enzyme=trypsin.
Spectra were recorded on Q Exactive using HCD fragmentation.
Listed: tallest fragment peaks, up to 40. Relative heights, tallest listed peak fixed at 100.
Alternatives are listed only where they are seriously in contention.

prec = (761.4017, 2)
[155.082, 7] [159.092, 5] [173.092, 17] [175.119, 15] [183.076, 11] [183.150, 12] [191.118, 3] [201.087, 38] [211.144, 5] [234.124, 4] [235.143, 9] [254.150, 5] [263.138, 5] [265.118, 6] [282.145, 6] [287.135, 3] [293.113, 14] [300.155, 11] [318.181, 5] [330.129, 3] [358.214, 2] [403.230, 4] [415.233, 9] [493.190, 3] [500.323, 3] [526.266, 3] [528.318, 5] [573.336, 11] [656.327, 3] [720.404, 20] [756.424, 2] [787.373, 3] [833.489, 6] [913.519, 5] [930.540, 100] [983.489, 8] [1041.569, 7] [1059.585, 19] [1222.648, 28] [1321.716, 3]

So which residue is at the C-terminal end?
R, arginine.

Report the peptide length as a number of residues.
It has 13 residues.

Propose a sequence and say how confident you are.
EAVYEPIFGIVER (high)

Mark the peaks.
  173.092 a2+
  175.119 y1+
  183.076 b2-H2O+
  183.150 int PI-CO
  201.087 b2+
  211.144 int PI
  235.143 int VY-CO
  263.138 int VY
  265.118 int YE-CO
  282.145 b3-H2O+
  287.135 y2-NH3+
  293.113 int YE
  300.155 b3+
  318.181 int IFG
  358.214 int PIF
  403.230 y3+
  415.233 int PIFG
  528.318 int PIFGI
  573.336 y5+
  720.404 y6+
  833.489 y7+
  913.519 y8-NH3+
  930.540 y8+
  1041.569 y9-H2O+
  1059.585 y9+
  1222.648 y10+
  1321.716 y11+